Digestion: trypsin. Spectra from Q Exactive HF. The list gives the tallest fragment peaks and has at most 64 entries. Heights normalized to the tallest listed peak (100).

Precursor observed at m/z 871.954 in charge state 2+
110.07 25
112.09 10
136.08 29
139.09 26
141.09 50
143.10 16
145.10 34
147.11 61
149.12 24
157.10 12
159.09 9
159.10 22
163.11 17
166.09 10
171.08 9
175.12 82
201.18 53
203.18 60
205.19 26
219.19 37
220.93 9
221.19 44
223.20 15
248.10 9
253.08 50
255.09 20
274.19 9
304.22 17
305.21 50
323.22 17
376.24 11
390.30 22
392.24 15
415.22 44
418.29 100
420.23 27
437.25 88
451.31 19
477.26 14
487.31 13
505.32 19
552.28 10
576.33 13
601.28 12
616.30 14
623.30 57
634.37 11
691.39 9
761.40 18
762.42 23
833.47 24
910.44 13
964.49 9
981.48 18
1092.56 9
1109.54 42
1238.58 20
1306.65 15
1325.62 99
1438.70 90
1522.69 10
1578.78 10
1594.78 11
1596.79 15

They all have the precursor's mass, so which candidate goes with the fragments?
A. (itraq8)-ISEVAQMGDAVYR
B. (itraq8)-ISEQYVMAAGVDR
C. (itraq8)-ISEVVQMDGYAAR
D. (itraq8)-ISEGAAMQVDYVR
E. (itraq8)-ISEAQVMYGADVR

Final answer: D, (itraq8)-ISEGAAMQVDYVR. Matched ions (b and y): 9 for A, 9 for B, 7 for C, 18 for D and 10 for E.

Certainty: 99%
Fragment assignments: 112.09 [immonium R-NH3], 136.08 [immonium Y], 175.12 [y1], 274.19 [y2], 390.30 [a1], 418.29 [b1], 437.25 [y3], 487.31 [b2-H2O], 505.32 [b2], 552.28 [y4], 634.37 [b3], 691.39 [b4], 761.40 [y6-H2O], 762.42 [b5], 833.47 [b6], 910.44 [y7], 964.49 [b7], 981.48 [y8], 1092.56 [b8], 1109.54 [y10], 1238.58 [y11], 1306.65 [b10], 1325.62 [y12]